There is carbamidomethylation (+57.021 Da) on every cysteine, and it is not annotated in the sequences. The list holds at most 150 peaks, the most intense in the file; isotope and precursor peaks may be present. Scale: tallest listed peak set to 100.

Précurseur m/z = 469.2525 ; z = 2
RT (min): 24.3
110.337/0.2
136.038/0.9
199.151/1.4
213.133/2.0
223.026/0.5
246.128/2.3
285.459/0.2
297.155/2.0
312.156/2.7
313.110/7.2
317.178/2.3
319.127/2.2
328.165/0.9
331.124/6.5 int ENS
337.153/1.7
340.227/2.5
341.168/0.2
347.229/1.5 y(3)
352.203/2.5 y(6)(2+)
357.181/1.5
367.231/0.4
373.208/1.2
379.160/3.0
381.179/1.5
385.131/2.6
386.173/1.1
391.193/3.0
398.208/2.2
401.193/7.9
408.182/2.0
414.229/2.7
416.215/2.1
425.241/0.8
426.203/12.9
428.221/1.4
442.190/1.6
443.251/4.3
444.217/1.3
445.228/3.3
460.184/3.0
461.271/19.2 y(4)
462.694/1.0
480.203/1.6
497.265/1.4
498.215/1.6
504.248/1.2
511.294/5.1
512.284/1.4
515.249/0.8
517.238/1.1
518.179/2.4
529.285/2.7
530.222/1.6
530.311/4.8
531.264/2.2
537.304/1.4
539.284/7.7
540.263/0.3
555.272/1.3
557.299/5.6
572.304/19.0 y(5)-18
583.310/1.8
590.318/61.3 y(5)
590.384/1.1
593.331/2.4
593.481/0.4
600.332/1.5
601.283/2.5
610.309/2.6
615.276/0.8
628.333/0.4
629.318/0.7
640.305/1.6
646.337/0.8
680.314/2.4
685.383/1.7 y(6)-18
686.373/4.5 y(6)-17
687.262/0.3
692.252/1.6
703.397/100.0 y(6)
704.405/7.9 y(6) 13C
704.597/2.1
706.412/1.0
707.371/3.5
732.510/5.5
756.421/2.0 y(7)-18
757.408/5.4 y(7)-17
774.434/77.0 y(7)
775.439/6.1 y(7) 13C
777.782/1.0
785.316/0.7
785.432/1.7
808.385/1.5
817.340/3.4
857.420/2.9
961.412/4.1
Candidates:
#1 YALENSLK [high]
PTMs: none
Monoisotopic mass: 936.4916 Da
Error: -1.3 ppm
Explained intensity: 63%

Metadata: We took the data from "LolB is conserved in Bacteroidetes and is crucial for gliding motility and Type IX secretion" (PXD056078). In terms of species, the sample is from Flavobacterium johnsoniae. Digestion was done with trypsin. The instrument in this experiment was timsTOF Pro.